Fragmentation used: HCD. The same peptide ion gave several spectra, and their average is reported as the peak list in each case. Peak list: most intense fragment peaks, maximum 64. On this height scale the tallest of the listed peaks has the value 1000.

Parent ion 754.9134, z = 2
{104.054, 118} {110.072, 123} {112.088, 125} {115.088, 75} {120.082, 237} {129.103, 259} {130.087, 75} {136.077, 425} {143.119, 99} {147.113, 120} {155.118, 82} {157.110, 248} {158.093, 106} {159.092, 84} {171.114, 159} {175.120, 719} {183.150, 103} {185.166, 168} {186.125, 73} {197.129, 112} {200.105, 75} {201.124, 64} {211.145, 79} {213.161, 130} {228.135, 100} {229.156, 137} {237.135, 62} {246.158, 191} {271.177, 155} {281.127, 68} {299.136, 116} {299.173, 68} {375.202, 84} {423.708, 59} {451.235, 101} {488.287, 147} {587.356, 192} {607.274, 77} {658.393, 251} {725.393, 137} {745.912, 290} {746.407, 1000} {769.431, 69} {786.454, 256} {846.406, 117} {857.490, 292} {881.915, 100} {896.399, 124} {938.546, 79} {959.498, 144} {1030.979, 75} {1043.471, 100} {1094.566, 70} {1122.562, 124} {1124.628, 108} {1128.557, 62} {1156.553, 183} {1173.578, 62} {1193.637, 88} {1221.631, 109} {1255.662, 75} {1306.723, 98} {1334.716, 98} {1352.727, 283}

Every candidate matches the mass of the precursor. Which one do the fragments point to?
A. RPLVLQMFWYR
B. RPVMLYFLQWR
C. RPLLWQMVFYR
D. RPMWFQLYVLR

D, RPMWFQLYVLR. The matched b and y ions number 4 for A, 7 for B, 4 for C and 11 for D.

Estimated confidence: confident
Interpreted peaks:
mz,ion
104.054,immonium M
112.088,immonium R-NH3
120.082,immonium F
136.077,immonium Y
157.110,y1-H2O+
158.093,y1-NH3+
159.092,immonium W
175.120,y1+
185.166,int VL-CO
213.161,int VL
237.135,b2-NH3+
271.177,y2-NH3+
423.708,b6++
745.912,precursor-H2O++
746.407,precursor-NH3++
846.406,b6+
938.546,y7+
959.498,b7+
1094.566,a8+
1122.562,b8+
1124.628,y8+
1193.637,a9+
1221.631,b9+
1255.662,y9+
1306.723,a10+
1334.716,b10+
1352.727,y10+